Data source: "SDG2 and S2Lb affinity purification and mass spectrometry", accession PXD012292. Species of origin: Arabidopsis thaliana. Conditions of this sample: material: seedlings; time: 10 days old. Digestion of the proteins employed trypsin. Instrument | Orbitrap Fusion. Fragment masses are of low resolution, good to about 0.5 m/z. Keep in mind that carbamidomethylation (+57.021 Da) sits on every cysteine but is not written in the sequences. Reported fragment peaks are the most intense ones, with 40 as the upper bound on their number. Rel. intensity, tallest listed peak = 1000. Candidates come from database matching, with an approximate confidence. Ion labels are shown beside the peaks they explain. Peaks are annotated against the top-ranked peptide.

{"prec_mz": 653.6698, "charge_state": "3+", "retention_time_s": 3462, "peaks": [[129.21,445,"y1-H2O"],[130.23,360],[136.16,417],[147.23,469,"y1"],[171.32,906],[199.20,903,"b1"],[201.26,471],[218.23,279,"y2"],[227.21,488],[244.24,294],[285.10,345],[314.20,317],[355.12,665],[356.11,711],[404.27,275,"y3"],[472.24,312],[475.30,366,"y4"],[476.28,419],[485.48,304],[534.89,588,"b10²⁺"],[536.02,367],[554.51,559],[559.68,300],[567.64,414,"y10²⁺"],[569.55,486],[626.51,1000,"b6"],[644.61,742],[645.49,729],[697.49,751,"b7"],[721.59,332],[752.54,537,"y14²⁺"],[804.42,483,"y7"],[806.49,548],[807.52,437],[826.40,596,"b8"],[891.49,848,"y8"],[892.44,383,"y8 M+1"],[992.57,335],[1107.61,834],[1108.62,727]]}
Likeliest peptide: [Acetyl]-RVSAGLAENQSLSEAWAK - 75%
Measured neutral mass: 1957.988 Da